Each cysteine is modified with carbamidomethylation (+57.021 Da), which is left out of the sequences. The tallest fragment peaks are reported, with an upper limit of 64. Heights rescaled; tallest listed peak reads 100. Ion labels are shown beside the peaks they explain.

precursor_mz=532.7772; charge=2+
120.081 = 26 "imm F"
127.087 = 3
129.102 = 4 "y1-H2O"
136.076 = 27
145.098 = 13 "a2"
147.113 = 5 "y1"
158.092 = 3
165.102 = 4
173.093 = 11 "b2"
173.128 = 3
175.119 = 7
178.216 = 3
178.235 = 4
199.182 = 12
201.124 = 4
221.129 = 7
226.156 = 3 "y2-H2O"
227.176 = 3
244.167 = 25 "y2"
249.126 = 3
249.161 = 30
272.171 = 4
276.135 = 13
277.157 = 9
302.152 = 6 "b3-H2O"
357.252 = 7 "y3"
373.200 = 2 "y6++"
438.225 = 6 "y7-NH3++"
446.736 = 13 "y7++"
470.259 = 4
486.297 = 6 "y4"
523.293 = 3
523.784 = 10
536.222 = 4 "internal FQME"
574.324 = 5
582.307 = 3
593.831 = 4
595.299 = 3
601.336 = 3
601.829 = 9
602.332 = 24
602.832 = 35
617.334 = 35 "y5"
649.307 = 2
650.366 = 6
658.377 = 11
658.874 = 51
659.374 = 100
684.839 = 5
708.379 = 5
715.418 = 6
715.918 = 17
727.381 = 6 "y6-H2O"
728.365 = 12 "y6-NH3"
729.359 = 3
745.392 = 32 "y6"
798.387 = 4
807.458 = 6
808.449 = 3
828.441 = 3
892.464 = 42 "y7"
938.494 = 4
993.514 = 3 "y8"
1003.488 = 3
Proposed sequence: ATFQMELPK
Confidence in the match: 99%
Elemental formula: C48H77N11O14S
Monoisotopic mass: 1063.5372 Da
Precursor mass error: +2.5 ppm
Cleavages seen: 8 of 8
Precursor neutral mass: 1063.540 Da

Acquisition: The sample derives from Mus musculus. Conditions of this sample: strain: MIN6; material: small extracellular vesicles from beta cells; treatment: pro-inflammatory cytokines. Digestion protease: trypsin. Precursors were fragmented using HCD; instrument: Orbitrap Fusion Lumos.